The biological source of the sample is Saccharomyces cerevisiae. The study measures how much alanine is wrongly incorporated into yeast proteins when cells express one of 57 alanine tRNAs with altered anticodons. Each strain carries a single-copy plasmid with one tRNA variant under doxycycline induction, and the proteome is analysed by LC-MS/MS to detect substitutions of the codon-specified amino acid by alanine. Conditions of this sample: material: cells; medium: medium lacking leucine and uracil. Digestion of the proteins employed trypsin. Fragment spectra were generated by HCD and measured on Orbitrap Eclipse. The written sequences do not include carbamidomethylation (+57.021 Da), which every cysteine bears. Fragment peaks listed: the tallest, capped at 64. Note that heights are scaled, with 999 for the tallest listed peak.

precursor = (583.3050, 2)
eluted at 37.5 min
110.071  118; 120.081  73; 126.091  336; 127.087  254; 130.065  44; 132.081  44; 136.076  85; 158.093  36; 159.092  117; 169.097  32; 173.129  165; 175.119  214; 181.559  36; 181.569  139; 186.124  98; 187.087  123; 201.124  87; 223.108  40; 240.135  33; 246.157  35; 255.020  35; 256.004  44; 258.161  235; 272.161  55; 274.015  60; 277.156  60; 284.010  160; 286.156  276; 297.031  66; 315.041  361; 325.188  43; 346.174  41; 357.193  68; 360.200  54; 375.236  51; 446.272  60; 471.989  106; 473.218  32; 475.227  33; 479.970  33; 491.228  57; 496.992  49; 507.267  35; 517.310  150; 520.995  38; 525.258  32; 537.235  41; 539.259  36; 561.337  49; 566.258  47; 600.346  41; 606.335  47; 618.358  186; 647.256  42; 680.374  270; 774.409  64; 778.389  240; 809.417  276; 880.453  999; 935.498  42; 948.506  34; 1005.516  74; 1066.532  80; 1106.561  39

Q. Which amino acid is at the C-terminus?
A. R = arginine.

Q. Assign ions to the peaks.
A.
  126.091 imm K(ac)-NH3
  136.076 imm Y
  158.093 y1-NH3
  159.092 imm W
  175.119 y1
  258.161 a2
  272.161 internal TK(+42.01)
  286.156 b2
  357.193 b3
  446.272 y3
  517.310 y4
  525.258 y8-NH3^2
  680.374 y5
  809.417 y6
  880.453 y7
  1066.532 y8

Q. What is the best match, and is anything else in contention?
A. VWAEYATK(+42.01)R
Confidence: very strong, 99%

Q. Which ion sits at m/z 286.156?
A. m/z: 286.156 | Ion: b2 | Description: the first 2 residues (VW), charge 1+

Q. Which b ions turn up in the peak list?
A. b2 and b3.

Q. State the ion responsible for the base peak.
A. At m/z 880.453 the ion is y7, which denotes the last 7 residues (AEYATKR), charge 1+.

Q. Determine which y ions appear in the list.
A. y1, y3, y4, y5, y6, y7 and y8.